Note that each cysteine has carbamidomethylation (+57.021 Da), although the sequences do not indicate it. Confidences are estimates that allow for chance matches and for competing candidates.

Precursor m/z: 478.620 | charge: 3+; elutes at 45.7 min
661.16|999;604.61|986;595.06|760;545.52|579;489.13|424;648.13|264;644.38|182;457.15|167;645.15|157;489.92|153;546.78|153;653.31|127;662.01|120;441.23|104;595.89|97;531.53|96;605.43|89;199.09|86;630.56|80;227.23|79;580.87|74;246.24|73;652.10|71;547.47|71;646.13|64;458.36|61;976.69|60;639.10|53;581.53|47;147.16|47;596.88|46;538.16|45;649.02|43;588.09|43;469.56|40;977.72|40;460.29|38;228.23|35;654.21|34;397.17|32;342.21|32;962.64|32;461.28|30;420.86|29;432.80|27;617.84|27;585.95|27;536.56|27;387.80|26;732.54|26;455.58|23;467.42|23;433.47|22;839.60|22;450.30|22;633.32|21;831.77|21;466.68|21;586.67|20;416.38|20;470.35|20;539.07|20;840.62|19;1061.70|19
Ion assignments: y1 at 147.16; a2 at 199.09; b2 at 227.23; y2 at 246.24; y4-NH3 at 441.23; b4 at 457.15; b8++ at 489.13; b9++ at 545.52; y9++ at 546.78; b10++ at 595.06; y10++ at 604.61; b11++ at 644.38; y11++ at 648.13; b7 at 839.60; b8 at 976.69
Suggested sequence: (+26)-ISDDIIRHIVVK - 80%

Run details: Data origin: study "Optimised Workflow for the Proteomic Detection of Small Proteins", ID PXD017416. Sample source (organism): Bacillus subtilis subsp. subtilis str. 168. Enzymatic digestion was performed using trypsin. Frag. method: CID. Fragments were measured at unit resolution, so match them within 0.5 m/z.